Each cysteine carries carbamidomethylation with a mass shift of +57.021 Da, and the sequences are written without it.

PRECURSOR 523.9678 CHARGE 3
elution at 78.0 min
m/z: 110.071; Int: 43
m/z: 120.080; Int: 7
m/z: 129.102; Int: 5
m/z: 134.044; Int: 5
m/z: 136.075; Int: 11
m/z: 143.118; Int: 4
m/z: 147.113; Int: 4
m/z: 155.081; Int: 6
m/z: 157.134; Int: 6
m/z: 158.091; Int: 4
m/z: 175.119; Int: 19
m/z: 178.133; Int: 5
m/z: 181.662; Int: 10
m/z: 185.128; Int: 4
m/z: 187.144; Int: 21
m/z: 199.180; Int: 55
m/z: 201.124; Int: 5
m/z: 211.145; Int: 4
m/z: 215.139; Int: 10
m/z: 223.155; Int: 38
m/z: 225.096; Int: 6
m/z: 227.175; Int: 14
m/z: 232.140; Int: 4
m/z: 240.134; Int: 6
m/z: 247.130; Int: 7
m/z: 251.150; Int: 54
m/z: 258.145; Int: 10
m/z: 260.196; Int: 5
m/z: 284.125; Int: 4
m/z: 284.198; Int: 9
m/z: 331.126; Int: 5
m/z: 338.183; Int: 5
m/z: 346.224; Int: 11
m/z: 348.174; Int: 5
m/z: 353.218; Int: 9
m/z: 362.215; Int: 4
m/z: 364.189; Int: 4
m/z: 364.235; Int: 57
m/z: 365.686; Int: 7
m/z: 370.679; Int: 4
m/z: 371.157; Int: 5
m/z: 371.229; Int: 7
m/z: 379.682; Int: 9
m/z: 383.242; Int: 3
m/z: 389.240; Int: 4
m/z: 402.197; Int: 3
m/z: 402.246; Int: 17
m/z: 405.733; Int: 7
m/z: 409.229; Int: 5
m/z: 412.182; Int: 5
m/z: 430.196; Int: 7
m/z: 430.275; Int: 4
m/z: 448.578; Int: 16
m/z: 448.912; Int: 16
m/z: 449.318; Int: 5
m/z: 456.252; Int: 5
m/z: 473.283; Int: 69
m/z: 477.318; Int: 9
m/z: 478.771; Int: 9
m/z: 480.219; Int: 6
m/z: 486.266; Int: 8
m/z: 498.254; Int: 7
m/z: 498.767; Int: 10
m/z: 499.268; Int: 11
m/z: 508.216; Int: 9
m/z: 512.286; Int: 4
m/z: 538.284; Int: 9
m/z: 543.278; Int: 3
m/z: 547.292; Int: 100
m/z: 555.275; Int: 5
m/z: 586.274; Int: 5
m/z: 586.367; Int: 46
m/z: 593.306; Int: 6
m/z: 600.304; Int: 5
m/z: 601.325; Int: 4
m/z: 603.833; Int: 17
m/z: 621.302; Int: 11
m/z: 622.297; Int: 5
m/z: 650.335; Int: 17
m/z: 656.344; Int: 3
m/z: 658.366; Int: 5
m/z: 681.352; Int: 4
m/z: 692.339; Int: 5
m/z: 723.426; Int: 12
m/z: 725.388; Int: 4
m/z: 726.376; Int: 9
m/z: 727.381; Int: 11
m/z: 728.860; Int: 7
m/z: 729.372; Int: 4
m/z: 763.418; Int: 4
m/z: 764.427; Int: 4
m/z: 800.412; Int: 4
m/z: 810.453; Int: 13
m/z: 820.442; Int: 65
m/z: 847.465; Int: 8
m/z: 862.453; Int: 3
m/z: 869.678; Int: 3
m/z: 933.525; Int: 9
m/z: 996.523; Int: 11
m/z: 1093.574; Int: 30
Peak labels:
mz,ion
175.119,y1 +R
232.140,y2 +G
402.246,y4 +GL
473.283,y5 +A
586.367,y6 +L
723.426,y7 +H
362.215,y7²⁺
810.453,y8 +S
405.733,y8²⁺
996.523,y10 +GE
498.767,y10²⁺
1093.574,y11 +P
547.292,y11²⁺
603.833,y12²⁺ +L
448.578,y13³⁺ +H
227.175,b2 +LL
364.235,b3 +H
477.318,b4 +L
847.465,b8
158.091,y1-NH3
456.252,y5-NH3
538.284,y11-H2O²⁺
346.224,b3-H2O
199.180,a2
155.081,internal PG
157.134,internal LA-CO
185.128,internal LA
211.145,internal LP
223.155,internal LH-CO
225.096,internal SH
251.150,internal LH
284.125,internal PGE
338.183,internal SHL
371.157,internal PGES
508.216,internal PGESH
621.302,internal PGESHL
110.071,imm. H
448.912,y13³⁺ iso1
499.268,y10²⁺ iso1
Peptide candidates:
1. LLHLPGESHLAGLGR	confident
Chemical formula: C70H116N22O19
Mass error: +1.8 ppm
Protein: Conserved protein (Rv1191, O05293)
Organism: Mycobacterium tuberculosis
Measured neutral mass: 1568.882 Da
Order not fixed by the main ion series: G6-E7, G12-L13
Likely interfering peptide: LLGLSSSELK/2 at m/z 523.81, with y1 147.113, y2 260.196, b3 284.198, y3 389.240, y6 650.335, y7 763.418, y8 820.442, y9 933.525

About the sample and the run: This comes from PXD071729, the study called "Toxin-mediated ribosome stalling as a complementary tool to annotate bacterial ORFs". organism=Mycobacterium tuberculosis H37Rv. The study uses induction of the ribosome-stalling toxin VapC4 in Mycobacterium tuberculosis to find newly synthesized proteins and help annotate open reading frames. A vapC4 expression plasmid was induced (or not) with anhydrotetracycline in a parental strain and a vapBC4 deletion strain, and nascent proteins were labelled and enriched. The proteins underwent trypsin digestion. Data acquired on Orbitrap Eclipse.